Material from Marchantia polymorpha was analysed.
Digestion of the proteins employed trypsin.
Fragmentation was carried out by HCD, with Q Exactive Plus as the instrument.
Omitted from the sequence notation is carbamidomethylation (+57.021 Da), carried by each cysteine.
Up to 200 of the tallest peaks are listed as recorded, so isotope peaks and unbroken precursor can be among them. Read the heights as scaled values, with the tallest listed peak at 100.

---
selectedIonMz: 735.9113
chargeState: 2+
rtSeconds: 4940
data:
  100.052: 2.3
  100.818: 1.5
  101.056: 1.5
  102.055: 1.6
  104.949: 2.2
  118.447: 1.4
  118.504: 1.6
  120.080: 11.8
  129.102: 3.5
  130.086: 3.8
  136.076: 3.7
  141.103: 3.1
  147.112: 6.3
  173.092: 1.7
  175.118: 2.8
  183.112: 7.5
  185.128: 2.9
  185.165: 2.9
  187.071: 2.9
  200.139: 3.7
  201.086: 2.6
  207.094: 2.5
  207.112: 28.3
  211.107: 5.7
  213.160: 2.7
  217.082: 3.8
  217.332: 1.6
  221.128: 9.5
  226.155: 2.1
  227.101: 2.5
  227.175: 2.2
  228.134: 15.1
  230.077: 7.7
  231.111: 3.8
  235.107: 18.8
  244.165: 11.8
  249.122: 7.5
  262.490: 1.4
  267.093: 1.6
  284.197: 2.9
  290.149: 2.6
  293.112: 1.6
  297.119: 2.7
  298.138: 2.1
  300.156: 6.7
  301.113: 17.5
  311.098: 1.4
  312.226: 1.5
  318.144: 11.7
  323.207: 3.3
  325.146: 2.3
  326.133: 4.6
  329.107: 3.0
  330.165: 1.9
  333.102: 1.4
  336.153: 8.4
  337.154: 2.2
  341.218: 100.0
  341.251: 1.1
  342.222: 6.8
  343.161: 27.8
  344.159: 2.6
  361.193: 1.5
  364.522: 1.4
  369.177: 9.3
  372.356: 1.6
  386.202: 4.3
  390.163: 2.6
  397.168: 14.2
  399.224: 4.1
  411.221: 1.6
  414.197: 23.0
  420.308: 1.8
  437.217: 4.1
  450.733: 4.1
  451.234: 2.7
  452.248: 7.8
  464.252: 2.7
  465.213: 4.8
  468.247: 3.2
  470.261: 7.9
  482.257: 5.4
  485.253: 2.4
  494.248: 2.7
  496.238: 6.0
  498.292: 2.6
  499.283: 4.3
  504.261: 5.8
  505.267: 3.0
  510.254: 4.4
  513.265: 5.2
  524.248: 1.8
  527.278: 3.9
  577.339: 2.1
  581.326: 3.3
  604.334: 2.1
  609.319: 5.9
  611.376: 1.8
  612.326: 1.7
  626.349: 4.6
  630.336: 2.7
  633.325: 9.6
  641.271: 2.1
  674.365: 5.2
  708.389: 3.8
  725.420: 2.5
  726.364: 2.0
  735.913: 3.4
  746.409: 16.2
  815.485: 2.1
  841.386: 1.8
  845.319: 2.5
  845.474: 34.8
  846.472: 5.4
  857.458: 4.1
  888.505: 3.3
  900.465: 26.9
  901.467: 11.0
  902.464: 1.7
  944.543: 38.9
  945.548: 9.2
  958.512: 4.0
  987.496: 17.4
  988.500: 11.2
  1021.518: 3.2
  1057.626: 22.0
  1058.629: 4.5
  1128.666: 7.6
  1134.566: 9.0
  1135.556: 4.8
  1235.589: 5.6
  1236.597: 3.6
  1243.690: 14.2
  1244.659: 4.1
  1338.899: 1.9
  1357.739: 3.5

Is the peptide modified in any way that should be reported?
No.

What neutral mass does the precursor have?
The m/z less the proton mass (1.00728), all multiplied by 2, is 1469.808 Da.

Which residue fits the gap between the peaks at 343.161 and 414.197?
The residue mass of alanine (A) is 71.037, which matches the gap of 71.036.

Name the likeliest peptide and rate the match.
LNDALVVLYEPPK, probability 99%

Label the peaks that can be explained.
102.055 immonium E; 129.102 y(1)-H2O; 130.086 y(1)-NH3; 136.076 immonium Y; 147.112 y(1); 185.128 internal-AL; 185.165 internal-LV-CO; 187.071 internal-DA; 200.139 a(2); 211.107 b(2)-NH3; 213.160 internal-LV; 226.155 y(2)-H2O; 227.101 internal-EP; 228.134 b(2); 230.077 internal-ND; 244.165 y(2); 284.197 internal-ALV; 293.112 internal-YE; 300.156 internal-DAL; 301.113 internal-NDA; 312.226 internal-LVV; 323.207 y(3)-H2O; 325.146 b(3)-H2O; 326.133 b(3)-NH3; 341.218 y(3); 342.222 y(3) M+1; 343.161 b(3); 386.202 a(4); 390.163 internal-YEP; 397.168 b(4)-NH3; 399.224 internal-DALV; 414.197 b(4); 452.248 y(4)-H2O; 470.261 y(4); 499.283 a(5); 505.267 internal-VLYE; 510.254 b(5)-NH3; 527.278 b(5); 609.319 b(6)-NH3; 626.349 b(6); 633.325 y(5); 708.389 b(7)-NH3; 725.420 b(7); 735.913 parent²⁺; 746.409 y(6); 845.474 y(7); 846.472 y(7) M+1; 944.543 y(8); 945.548 y(8) M+1; 1057.626 y(9); 1058.629 y(9) M+1; 1128.666 y(10); 1243.690 y(11); 1357.739 y(12)